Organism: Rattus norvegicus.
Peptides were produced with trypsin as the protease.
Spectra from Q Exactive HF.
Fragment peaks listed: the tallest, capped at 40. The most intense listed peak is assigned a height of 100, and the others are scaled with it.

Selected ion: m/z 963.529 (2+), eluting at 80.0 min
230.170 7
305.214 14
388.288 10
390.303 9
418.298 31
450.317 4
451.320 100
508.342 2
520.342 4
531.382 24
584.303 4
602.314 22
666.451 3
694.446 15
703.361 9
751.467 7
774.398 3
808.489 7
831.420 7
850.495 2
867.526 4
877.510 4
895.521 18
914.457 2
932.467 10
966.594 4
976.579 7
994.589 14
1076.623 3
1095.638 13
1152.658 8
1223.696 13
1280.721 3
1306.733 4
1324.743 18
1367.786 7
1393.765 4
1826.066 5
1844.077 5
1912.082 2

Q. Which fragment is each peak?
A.
mz,ion
451.320,y1 +K[+304.2071]
602.314,y2 +C[+47.9847]
703.361,y3 +T
774.398,y4 +A
831.420,y5 +G
932.467,y6 +T
418.298,b1 +[+304.2071]-I
531.382,b2 +I
694.446,b3 +Y
751.467,b4 +G
808.489,b5 +G
895.521,b6 +S
994.589,b7 +V
1095.638,b8 +T
1152.658,b9 +G
1223.696,b10 +A
1324.743,b11 +T
584.303,y2-H2O
914.457,y6-H2O
877.510,b6-H2O
976.579,b7-H2O
1306.733,b11-H2O
390.303,a1
666.451,a3
867.526,a6
966.594,a7
305.214,tag ion

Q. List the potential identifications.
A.
1. [+304.2071]-IIYGGSVTGATC[+47.9847]K[+304.2071] (prob. 0.90)

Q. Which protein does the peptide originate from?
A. Triosephosphate isomerase (Tpi1, P48500), residues 207 to 219 (other genes whose proteins hold it: 3).

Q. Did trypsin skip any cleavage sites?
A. None were missed.

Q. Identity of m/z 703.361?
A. The m/z 703.361 peak is y3, meaning the last 3 residues (TCK), charge 1+.